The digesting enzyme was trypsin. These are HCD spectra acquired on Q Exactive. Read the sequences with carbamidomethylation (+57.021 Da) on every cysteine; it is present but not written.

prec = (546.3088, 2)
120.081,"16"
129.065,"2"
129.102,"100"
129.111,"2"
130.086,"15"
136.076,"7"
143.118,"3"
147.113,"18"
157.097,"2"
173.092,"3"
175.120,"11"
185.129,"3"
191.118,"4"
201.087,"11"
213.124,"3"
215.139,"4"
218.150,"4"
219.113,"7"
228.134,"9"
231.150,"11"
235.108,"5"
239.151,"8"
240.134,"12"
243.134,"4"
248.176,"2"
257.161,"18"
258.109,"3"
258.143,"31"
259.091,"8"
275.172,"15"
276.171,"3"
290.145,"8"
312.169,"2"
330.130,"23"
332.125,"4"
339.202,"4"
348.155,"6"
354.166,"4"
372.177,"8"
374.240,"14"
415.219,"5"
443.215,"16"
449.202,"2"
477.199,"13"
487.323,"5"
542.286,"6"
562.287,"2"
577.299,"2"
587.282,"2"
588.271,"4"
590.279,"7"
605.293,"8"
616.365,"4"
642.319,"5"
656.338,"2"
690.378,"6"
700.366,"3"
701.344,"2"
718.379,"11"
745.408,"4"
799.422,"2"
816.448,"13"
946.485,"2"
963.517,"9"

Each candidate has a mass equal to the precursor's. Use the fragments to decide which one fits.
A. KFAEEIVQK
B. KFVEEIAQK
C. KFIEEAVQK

The answer is KFAEEIVQK, option A. Looking at matched b and y ions, we get 11 for A, 5 for B and 7 for C.

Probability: 99%
Marked peaks: 120.081: immonium F, 129.102: y1-H2O, 130.086: y1-NH3, 147.113: y1, 248.176: a2, 257.161: y2-H2O, 258.143: y2-NH3, 275.172: y2, 276.171: b2, 330.130: int(AEE), 348.155: int(FAE), 354.166: int(EEI-H2O), 372.177: int(EEI), 374.240: y3, 443.215: int(AEEI), 477.199: int(FAEE), 487.323: y4, 577.299: a5, 587.282: b5-H2O, 588.271: b5-NH3, 605.293: b5, 616.365: y5, 690.378: a6, 700.366: b6-H2O, 701.344: b6-NH3, 718.379: b6, 745.408: y6, 816.448: y7, 946.485: y8-NH3, 963.517: y8